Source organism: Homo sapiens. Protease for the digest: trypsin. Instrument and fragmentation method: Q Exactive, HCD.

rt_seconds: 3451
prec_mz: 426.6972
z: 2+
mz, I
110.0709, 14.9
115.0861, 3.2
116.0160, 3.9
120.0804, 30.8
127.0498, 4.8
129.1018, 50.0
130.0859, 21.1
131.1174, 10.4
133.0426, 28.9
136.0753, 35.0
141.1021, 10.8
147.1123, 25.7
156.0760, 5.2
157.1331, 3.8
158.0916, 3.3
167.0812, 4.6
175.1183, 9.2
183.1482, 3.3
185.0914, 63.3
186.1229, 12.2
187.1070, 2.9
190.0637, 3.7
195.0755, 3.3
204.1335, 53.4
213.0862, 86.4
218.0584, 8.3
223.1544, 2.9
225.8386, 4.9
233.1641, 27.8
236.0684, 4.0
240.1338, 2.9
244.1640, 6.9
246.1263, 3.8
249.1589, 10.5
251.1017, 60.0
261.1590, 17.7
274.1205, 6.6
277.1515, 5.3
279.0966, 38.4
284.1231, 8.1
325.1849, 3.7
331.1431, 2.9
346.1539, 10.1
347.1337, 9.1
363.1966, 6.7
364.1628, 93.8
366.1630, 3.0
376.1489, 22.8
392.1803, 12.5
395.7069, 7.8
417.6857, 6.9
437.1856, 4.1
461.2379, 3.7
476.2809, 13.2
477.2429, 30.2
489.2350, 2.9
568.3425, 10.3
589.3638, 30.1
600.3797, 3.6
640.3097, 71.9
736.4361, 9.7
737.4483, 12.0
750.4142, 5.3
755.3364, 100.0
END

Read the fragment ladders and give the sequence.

The 2+ precursor ion, m/z 426.6972, has neutral mass 851.380 Da.

y ladder, read from the C-terminal end, beginning with water plus a proton (19.018):
y1 147.1123: +128.0945 = K
y2 204.1335: +57.0212 = G
y3 364.1628: +160.0293 = C(+57.02)
y4 477.2429: +113.0801 = L/I
y5 640.3097: +163.0668 = Y
y6 755.3364: +115.0267 = D
Going from the last y ion to the whole peptide (MH+): 97.05 = P

b series from the N-terminal end, starting value H+ (1.007):
b2 213.0862: +212.0789 = a gap, perhaps D + P
b3 376.1489: +163.0627 = Y
b4 489.2350: +113.0861 = L/I
MH+ - H2O - last b ion: 345.14 = unidentified residues

The peptide that matches is PDYLC[Carbamidomethyl]GK, with a calculated mass of 851.385 Da. Caveat: nothing in these steps tells L from I.

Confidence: 99%
Fragment annotation:
129.1018 y1-H2O
130.0859 y1-NH3
133.0426 imm C(cam)
136.0753 imm Y
147.1123 y1
185.0914 a2
186.1229 y2-H2O
187.1070 y2-NH3
190.0637 internal C[Carbamidomethyl]G-CO
195.0755 b2-H2O
204.1335 y2
213.0862 b2
218.0584 internal C[Carbamidomethyl]G
246.1263 internal LC[Carbamidomethyl]-CO
249.1589 internal YL-CO
251.1017 internal DY-CO
274.1205 internal LC[Carbamidomethyl]
277.1515 internal YL
279.0966 internal DY
331.1431 internal LC[Carbamidomethyl]G
346.1539 y3-H2O
347.1337 y3-NH3
364.1628 y3
376.1489 b3
392.1803 internal DYL
437.1856 internal YLC[Carbamidomethyl]
461.2379 a4
477.2429 y4
489.2350 b4
640.3097 y5
755.3364 y6